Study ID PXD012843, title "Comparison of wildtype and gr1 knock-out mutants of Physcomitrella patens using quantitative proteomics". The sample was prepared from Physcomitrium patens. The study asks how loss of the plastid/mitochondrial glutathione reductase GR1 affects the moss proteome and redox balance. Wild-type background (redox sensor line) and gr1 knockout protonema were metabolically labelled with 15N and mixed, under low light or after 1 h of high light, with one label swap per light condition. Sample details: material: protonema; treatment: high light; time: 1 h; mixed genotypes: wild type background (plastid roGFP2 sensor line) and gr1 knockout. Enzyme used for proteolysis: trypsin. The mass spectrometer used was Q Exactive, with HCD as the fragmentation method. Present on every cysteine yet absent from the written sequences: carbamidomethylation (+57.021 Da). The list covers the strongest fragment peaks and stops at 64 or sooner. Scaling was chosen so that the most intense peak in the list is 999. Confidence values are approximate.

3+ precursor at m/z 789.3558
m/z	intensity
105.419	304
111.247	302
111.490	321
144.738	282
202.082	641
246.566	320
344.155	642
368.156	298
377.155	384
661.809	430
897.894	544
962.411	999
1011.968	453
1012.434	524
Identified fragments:
mz,ion
897.894,y17^2+
962.411,y18^2+ +E
1011.968,y19^2+ +V
202.082,b3 +SGG
344.155,b5 +AA
Assignment: SGGAAVESAADEEGEDKDSEITAK
Probability correct: 60%
Competing matches: none close
Neutral mass: 2365.046 Da